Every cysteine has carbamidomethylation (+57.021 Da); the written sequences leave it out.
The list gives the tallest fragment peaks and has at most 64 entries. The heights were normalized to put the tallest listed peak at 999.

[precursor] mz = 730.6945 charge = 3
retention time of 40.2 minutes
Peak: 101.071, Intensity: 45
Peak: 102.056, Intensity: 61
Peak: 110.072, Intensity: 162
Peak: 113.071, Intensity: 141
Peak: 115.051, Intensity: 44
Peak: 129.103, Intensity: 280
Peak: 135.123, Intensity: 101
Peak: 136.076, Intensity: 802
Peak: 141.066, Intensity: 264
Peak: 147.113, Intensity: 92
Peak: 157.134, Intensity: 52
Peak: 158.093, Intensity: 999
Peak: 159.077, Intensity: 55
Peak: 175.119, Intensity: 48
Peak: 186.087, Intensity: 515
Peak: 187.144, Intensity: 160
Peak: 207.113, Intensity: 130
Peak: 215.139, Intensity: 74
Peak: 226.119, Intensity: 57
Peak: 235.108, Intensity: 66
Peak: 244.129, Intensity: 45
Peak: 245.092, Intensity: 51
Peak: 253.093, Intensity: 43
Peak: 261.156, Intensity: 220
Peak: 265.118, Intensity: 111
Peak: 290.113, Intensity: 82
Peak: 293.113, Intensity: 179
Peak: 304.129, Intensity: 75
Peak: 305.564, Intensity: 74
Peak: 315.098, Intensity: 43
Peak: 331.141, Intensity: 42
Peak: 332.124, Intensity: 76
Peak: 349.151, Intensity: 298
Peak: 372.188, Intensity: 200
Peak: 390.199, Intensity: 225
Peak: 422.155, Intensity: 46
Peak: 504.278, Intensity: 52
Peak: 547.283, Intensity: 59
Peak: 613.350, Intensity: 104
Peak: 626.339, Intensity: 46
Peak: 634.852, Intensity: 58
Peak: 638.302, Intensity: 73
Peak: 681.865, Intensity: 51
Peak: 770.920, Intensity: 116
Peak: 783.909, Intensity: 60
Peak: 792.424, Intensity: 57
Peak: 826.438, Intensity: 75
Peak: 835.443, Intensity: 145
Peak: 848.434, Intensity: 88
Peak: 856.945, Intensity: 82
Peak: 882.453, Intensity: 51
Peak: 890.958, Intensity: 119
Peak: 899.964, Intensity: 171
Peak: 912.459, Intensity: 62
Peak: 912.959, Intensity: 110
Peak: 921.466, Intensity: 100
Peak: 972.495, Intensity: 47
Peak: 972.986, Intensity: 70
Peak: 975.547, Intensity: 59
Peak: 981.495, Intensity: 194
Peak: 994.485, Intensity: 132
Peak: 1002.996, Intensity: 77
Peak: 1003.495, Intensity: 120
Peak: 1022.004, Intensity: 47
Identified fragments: 147.113 y1 +K; 261.156 y2 +N; 390.199 y3 +E; 547.283 y4 +R(cit); 634.852 y10++; 792.424 y13++ +SLD; 856.945 y14++ +E; 921.466 y15++ +E; 1002.996 y16++ +Y; 186.087 b2 +NA; 349.151 b3 +Y; 129.103 y1-H2O; 244.129 y2-NH3; 372.188 y3-H2O; 626.339 y10-NH3++; 783.909 y13-NH3++; 848.434 y14-NH3++; 912.459 y15-H2O++; 912.959 y15-NH3++; 994.485 y16-NH3++; 331.141 b3-H2O; 332.124 b3-NH3; 158.093 a2; 187.144 internal TL-CO; 207.113 internal AY-CO; 215.139 internal TL; 235.108 internal AY; 253.093 internal DH; 265.118 internal YE-CO; 293.113 internal YE; 422.155 internal YEE; 102.056 imm(E); 110.072 imm(H); 136.076 imm(Y); 1003.495 y16++ isotope
Best hit: NAYEESLDHLETLKR(cit)ENK
Conf.: strong, 90%
Chemical formula: C93H148N26O35; Theoretical neutral mass: 2189.0600 Da; Matched intensity: 70%; Backbone bonds with an ion: 9 of 17; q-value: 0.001; Source protein: Myosin-1 (Myh1, Q5SX40); Organism: Mus musculus; Observed mass: 2189.062 Da; Order taken from the database: N1-A2, S6-D8, H9-K14

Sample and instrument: organism=Mus musculus. Experimental condition: treatment: pulsed SILAC heavy lysine diet. Cleavage enzyme: trypsin. Precursors were fragmented using HCD.